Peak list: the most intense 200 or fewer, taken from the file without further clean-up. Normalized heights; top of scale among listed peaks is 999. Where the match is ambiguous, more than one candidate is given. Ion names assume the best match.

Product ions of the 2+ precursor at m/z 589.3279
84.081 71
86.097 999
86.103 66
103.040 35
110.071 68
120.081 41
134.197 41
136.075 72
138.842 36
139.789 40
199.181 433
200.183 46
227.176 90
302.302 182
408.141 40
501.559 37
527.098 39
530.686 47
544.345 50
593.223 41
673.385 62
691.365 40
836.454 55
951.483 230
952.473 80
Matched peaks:
y5: 544.345
y6 +E: 673.385
y7 +Y: 836.454
y8 +D: 951.483
b2 +LI: 227.176
a2: 199.181
int(DYE): 408.141
immonium K-NH3: 84.081
immonium L/I: 86.097
immonium Y: 136.075
a2 M+1: 200.183
Possible identities: {"LIDYEGQVLK": "90%"}
Mods: none | Chemical formula: C54H88N12O17 | Error: +1.9 ppm | Cleavages seen: 4 of 9 | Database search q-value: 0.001 | From protein: Uncharacterized protein (G6F51_004656, A0A9P6YF20) | Residues: 66-75 | Species: Rhizopus oryzae | Measured neutral mass: 1176.641 Da | Stretches of unproven order: G6-K10

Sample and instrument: The study covers Hordeum vulgare and Rhizopus arrhizus. Brewer's spent grain, a brewing side stream, was fermented in solid state with the edible fungus Rhizopus oryzae to make a protein-rich extract for food use. Proteomics characterised the protein composition of raw and fermented spent grain and of protein extracts made from fermented and non-fermented grain, including different fermentation times. Proteins extracted in iST PreOmics Lyse buffer with focused ultrasonication, digested with the iST PreOmics kit; LC-MS/MS on a Q Exactive HF. The peptides result from digestion with trypsin. The measurements used Q Exactive HF as the mass spectrometer and HCD for fragmentation.